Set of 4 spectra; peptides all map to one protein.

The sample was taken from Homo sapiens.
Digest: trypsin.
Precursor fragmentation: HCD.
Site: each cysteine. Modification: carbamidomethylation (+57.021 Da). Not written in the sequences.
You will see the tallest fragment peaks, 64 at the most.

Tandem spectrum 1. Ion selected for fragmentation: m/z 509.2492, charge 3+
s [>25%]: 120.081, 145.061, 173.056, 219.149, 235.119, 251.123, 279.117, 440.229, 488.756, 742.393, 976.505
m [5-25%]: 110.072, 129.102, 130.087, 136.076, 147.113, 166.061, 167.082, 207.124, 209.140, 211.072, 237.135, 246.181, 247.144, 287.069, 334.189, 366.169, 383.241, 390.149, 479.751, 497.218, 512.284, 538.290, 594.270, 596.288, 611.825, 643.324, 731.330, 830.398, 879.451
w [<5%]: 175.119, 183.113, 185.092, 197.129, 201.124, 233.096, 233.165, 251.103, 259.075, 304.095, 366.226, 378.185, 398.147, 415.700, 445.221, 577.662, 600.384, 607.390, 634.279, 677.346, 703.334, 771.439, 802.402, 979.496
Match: (carb)-EMFVPHVMEHVK 99%
Matched peaks: y8^2 (488.756), b1 (173.056), F immonium (120.081), y8 (976.505), a1 (145.061), y6 (742.393), y7^2 (440.229), int(PH) (235.119), int(MF) (279.117), int(FV-CO) (219.149), int(MF-CO) (251.123), y5 (643.324), H immonium (110.072), y1-H2O (129.102), y1 (147.113), int(PHVMEH) (731.330), y7 (879.451), y9^2 (538.290), y2 (246.181), int(HV) (237.135), int(HVME) (497.218), y3 (383.241), y1-NH3 (130.087), int(VPH) (334.189), int(FV) (247.144), int(PH-CO) (207.124), int(PHVME) (594.270), y8-H2O^2 (479.751), int(HV-CO) (209.140), y10^2 (611.825), y4 (512.284), b2 (304.095), int(MEH) (398.147), int(MFV) (378.185), y11^2 (677.346), int(VP) (197.129)

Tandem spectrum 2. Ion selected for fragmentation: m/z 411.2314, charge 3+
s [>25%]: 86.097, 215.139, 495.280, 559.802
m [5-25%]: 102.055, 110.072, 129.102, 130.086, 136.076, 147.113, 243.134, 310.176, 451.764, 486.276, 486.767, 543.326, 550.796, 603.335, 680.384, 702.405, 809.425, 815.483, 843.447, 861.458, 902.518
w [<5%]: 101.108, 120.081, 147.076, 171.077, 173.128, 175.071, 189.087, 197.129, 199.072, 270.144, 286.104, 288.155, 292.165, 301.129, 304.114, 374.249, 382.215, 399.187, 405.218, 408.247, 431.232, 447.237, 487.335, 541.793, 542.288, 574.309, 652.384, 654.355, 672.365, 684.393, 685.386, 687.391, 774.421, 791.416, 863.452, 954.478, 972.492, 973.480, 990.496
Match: LESSIVRHYK 99%
Matched peaks: L/I immonium (86.097), y8^2 (495.280), a2 (215.139), y9^2 (559.802), Y immonium (136.076), y9-H2O^2 (550.796), y1-H2O (129.102), y5 (702.405), y1 (147.113), b2 (243.134), y2 (310.176), y7^2 (451.764), y1-NH3 (130.086), y6 (815.483), E immonium (102.055), y4 (603.335), y7 (902.518), y8-H2O^2 (486.276), y8-NH3^2 (486.767), H immonium (110.072), int(SSI-H2O) (270.144), y3 (447.237), y6^2 (408.247), int(ESS-H2O) (286.104), y2-H2O (292.165), int(SS) (175.071), y2-NH3^2 (147.076), K immonium (101.108), b4-H2O (399.187), int(HY) (301.129), int(ESS) (304.114), int(SSI) (288.155)

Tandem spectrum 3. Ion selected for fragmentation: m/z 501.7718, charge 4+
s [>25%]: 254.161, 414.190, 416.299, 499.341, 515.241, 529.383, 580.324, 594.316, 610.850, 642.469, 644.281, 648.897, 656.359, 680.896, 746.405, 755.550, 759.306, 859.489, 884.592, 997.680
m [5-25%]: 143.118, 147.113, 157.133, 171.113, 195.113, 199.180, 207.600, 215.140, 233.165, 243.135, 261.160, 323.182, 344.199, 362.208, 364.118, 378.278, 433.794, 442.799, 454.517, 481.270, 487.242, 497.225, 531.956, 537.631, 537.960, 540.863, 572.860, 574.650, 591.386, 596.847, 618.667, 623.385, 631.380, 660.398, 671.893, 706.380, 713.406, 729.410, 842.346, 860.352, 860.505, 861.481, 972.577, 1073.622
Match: RPCTEDTM(ox)LELLLRLK 99%
Matched peaks: b2 (254.161), y4 (529.383), y6 (755.550), y7 (884.592), y5 (642.469), b4 (515.241), b6 (759.306), y8 (997.680), b3 (414.190), y11^2 (680.896), b5 (644.281), y3 (416.299), y11-CH4SO^2 (648.897), y8^2 (499.341), int(LE-CO) (215.140), y1 (147.113), y10-CH4SO^2 (591.386), b4-H2O (497.225), y9-CH4SO^2 (540.863), int(LE) (243.135), y7-H2O^2 (433.794), y9^2 (572.860), b3^2 (207.600), y6^2 (378.278), b7-H2O (842.346), y7^2 (442.799), y10^2 (623.385), a4 (487.242), y11-H2O^2 (671.893), int(DTM(ox)) (364.118), b7 (860.352)

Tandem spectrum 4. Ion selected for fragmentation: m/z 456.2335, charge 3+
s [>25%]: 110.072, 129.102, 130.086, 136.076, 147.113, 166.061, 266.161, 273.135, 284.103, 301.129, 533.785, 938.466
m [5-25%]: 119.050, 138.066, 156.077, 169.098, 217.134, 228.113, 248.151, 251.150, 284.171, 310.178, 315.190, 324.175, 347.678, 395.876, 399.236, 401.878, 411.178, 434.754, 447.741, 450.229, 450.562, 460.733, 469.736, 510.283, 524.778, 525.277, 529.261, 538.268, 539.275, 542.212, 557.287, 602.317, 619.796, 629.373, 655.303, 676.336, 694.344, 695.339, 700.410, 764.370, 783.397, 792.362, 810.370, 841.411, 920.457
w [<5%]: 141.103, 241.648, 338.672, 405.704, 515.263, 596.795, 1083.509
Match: YHKPFHCIHK 99%
Matched peaks: H immonium (110.072), b2 (301.129), Y immonium (136.076), y1-H2O (129.102), y7 (938.466), y2-H2O (266.161), y1-NH3 (130.086), a2 (273.135), y1 (147.113), y8^2 (533.785), y4 (557.287), y9^3 (401.878), prec-NH3^3 (450.562), y7^2 (469.736), prec-H2O^3 (450.229), y5 (694.344), y8-NH3^2 (525.277), y2 (284.171), int(HKPF) (510.283), int(PFHCI) (655.303), int(HCI) (411.178), int(PFHCIH) (792.362), y4-H2O (539.275), y9^2 (602.317), int(IH) (251.150), y6 (841.411), y5^2 (347.678), b8 (1083.509), b6^2 (405.704)

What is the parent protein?
Zinc finger protein Rlf (RLF, Q13129).